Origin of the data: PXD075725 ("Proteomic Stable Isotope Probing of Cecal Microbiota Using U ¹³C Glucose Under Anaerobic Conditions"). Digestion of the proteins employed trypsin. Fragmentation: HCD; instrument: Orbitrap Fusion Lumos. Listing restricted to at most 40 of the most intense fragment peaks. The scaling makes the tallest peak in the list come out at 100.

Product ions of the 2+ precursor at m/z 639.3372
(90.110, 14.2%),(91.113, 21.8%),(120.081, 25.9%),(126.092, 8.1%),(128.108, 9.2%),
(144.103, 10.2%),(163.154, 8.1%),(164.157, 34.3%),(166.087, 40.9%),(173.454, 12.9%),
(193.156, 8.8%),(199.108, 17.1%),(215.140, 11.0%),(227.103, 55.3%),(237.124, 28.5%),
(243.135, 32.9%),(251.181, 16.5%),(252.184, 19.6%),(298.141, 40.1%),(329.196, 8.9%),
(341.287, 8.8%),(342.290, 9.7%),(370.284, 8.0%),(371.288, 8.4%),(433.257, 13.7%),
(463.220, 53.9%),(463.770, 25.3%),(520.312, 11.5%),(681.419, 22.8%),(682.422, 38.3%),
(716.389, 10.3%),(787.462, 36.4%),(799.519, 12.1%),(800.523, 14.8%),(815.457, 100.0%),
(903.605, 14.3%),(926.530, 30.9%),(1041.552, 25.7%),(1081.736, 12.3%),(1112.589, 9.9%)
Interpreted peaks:
166.09 y1
237.12 y2
463.22 y4
433.26 b3
716.39 b5
815.46 b6
1041.55 b8
1112.59 b9
787.46 a6
298.14 internal PEA
120.08 immonium F
Possible peptides:
1. LYRPWVPEAF | very strong, 99%
PTMs: none
Error: -0.5 ppm
Bond coverage: 5 of 9
Neutral mass: 1276.660 Da
Order not shown by the fragments: L1-R3, P4-W5, P7-E8